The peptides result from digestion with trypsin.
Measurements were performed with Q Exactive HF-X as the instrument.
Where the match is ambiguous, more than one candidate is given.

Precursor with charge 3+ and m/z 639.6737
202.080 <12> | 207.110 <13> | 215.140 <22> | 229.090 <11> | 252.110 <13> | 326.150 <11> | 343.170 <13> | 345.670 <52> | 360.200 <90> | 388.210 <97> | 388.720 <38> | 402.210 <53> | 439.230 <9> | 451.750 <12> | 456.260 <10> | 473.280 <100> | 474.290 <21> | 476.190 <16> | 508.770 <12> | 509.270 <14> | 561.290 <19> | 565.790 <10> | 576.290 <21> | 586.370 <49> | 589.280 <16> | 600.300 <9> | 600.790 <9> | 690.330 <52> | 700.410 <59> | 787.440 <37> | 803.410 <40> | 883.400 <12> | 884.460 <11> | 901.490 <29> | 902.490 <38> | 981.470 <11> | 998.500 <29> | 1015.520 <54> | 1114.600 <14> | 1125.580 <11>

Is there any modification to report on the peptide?
Negative.

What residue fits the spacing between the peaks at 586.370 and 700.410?
The gap amounts to 114.040; the matching residue is asparagine (N) at residue mass 114.043.

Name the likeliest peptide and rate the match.
TLSHHNIVNNSNLIGQR
Estimated confidence: 99%
Other candidates: none found

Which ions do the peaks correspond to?
215.140 -> b2; 252.110 -> int. HN; 343.170 -> y3-NH3; 345.670 -> b6²⁺; 360.200 -> y3; 402.210 -> b7²⁺; 439.230 -> b4; 451.750 -> b8²⁺; 456.260 -> y4-NH3; 473.280 -> y4; 508.770 -> b9²⁺; 509.270 -> b9²⁺ 13C; 565.790 -> b10²⁺; 576.290 -> b5; 586.370 -> y5; 600.300 -> b11-H2O²⁺; 600.790 -> b11-NH3²⁺; 690.330 -> b6; 700.410 -> y6; 787.440 -> y7; 803.410 -> b7; 884.460 -> b8-H2O; 901.490 -> y8; 902.490 -> b8; 998.500 -> b9-H2O; 1015.520 -> y9; 1114.600 -> y10

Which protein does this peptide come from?
Medium-chain acyl-CoA ligase ACSF2, mitochondrial (Acsf2, Q499N5), residues 274 to 290; the same sequence is also encoded elsewhere (other genes: 1).

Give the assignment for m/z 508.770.
m/z 508.770 is identified as b9²⁺, representing the first 9 residues (TLSHHNIVN), charge 2+.

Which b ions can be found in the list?
b2, b4, b5, b6, b7, b8, b9 and b10.